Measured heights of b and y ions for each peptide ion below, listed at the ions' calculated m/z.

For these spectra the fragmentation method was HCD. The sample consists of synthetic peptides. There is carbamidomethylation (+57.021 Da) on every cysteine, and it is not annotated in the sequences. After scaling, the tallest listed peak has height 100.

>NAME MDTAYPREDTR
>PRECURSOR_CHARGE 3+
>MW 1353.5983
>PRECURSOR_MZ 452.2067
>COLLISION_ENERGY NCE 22
#mass/charge  INTENSITY  ion
175.119  1  y1
247.075  17  b2
276.167  29  y2
338.672  1  y5 2+
348.122  3  b3
387.199  5  y6 2+
391.194  1  y3
419.159  1  b4
468.730  10  y7 2+
504.249  16  y8 2+
540.227  1  b9 2+
554.773  73  y9 2+
582.223  1  b5
612.286  100  y10 2+
773.390  1  y6
835.377  1  b7
$$$$

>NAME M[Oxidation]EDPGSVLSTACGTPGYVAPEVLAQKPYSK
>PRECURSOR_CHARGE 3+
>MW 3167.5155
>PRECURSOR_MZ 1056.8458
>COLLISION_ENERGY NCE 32
#mass/charge  INTENSITY  ion
147.113  3  y1
199.108  6  y3 2+
234.145  9  y2
277.085  44  b2
392.112  70  b3
397.208  11  y3
467.771  2  y8 2+
489.165  4  b4
494.261  66  y4
517.306  5  y9 2+
546.186  7  b5
622.356  25  y5
630.353  42  y11 2+
633.218  9  b6
665.872  13  y12 2+
715.406  2  y13 2+
732.287  35  b7
750.414  13  y6
821.452  34  y7
825.448  2  y15 2+
845.371  29  b8
873.975  32  y16 2+
924.499  2  y17 2+
932.403  7  b9
934.536  25  y8
953.009  3  y18 2+
1033.025  5  y19 2+
1068.543  5  y20 2+
1104.488  7  b11
1119.067  3  y21 2+
1219.125  8  y23 2+
1259.699  100  y11
1264.518  2  b12
1268.659  3  y24 2+
1330.737  48  y12
1389.213  14  y27 2+
1422.588  10  b14
1429.805  25  y13
1592.868  3  y14
1649.890  5  y15
1746.943  38  y16
1905.012  4  y18
$$$$

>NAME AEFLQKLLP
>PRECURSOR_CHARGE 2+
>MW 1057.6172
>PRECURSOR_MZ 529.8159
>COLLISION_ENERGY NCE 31
#mass/charge  INTENSITY  ion
116.071  100  y1
201.087  36  b2
229.155  15  y2
348.155  43  b3
830.477  67  b7
$$$$

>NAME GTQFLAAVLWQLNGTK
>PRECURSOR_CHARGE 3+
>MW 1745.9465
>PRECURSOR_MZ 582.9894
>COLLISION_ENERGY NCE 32
#mass/charge  INTENSITY  ion
147.113  43  y1
159.076  12  b2
305.182  12  y3
419.225  16  y4
423.727  17  y7 2+
532.309  44  y5
660.367  43  y6
689.362  17  b7
788.430  16  b8
846.447  100  y7
959.531  37  y8
$$$$

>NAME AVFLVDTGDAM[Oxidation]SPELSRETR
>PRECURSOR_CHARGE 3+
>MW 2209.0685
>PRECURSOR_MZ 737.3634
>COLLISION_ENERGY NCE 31
#mass/charge  INTENSITY  ion
171.113  32  b2
175.119  7  y1
276.167  13  y2
318.181  77  b3
405.209  1  y3
431.265  28  b4
494.265  4  y8 2+
530.334  5  b5
537.781  3  y9 2+
611.298  4  y10 2+
646.817  42  y11 2+
648.342  2  y5
704.330  7  y12 2+
732.841  26  y13 2+
746.408  1  b7
761.426  3  y6
783.365  53  y14 2+
840.878  100  y15 2+
890.413  92  y16 2+
946.955  30  y17 2+
987.522  2  y8
989.494  6  b10
1020.489  19  y18 2+
$$$$

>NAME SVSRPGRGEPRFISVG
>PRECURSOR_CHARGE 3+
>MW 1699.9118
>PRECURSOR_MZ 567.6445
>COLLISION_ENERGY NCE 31
#mass/charge  INTENSITY  ion
175.108  15  y2
187.108  33  b2
370.712  27  b7 2+
399.222  6  b8 2+
430.241  12  b4
463.744  100  b9 2+
559.309  27  y10 2+
590.321  7  b11 2+
636.346  43  y12 2+
757.913  7  y14 2+
775.446  48  y7
961.510  13  y9
$$$$

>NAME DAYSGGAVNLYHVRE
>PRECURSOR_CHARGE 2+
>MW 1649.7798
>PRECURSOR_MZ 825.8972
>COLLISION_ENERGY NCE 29
#mass/charge  INTENSITY  ion
148.060  1  y1
187.071  22  b2
304.162  47  y2
350.135  46  b3
403.230  42  y3
437.167  14  b4
465.743  5  y7 2+
494.188  3  b5
515.277  10  y8 2+
540.289  88  y4
550.796  7  y9 2+
551.210  14  b6
579.307  16  y10 2+
607.817  28  y11 2+
622.247  30  b7
651.333  61  y12 2+
703.352  75  y5
721.315  11  b8
732.865  58  y13 2+
752.371  10  b14 2+
768.384  18  y14 2+
816.436  34  y6
835.358  3  b9
930.479  100  y7
948.442  14  b10
1029.548  63  y8
1100.585  25  y9
1111.505  4  b11
1157.606  37  y10
1214.628  74  y11
1248.564  8  b12
1301.660  70  y12
1347.633  5  b13
1464.723  3  y13
$$$$

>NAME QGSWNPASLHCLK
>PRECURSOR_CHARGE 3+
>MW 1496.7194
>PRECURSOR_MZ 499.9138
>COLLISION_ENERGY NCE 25
#mass/charge  INTENSITY  ion
147.113  10  y1
186.087  3  b2
279.147  3  y4 2+
379.205  3  y6 2+
414.723  3  y7 2+
420.228  7  y3
463.250  100  y8 2+
520.271  46  y9 2+
557.286  11  y4
573.242  14  b5
613.311  7  y10 2+
656.827  10  y11 2+
670.370  3  y5
685.338  9  y12 2+
757.403  40  y6
828.440  8  y7
925.492  14  y8
$$$$